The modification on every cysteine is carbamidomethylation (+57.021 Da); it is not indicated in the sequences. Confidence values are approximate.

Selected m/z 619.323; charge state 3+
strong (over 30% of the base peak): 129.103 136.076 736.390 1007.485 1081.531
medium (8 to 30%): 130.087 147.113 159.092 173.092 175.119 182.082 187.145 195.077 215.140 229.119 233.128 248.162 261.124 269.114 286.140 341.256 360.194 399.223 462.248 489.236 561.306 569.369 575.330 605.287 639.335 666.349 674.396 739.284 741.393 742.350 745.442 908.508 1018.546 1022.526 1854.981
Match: KVIVEYCDIPYVETK
Estimated probability: 99%
Bonds covered: 7 of 14 | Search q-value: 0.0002 | Protein match: Peptide hydrolase (SMACR_01126, A0A8S8ZU21) | Taxon: Sordaria macrospora | Residues whose order the peaks leave open: K1-I3, V4-E5, Y6-D8, Y11-E13
Interpreted peaks: 129.103 = y1-H2O, 130.087 = y1-NH3, 136.076 = imm. Y, 147.113 = y1, 248.162 = y2, 341.256 = b3, 360.194 = internal-PYV, 489.236 = internal-DIPY, 569.369 = b5, 639.335 = y5, 736.390 = y6, 1007.485 = b8

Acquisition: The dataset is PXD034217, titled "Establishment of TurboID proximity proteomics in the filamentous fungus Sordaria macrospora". The sample originates from Sordaria macrospora. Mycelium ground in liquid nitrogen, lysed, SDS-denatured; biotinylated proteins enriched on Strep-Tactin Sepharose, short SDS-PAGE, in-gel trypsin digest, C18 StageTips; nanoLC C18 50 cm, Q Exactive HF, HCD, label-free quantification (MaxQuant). Experimental condition: material: mycelium; medium: Sordaria Westergaard's medium with 50 nM biotin and 40 mg/L arginine; time: 4 days growth; treatment: biotin boost 10 µM, 30 min; extract: biotin affinity purification (Strep-Tactin). The peptides come from proteins digested with trypsin. The peptides were measured on Q Exactive HF. Multiply charged fragments may be listed at their singly charged m/z, since the data were charge-deconvoluted.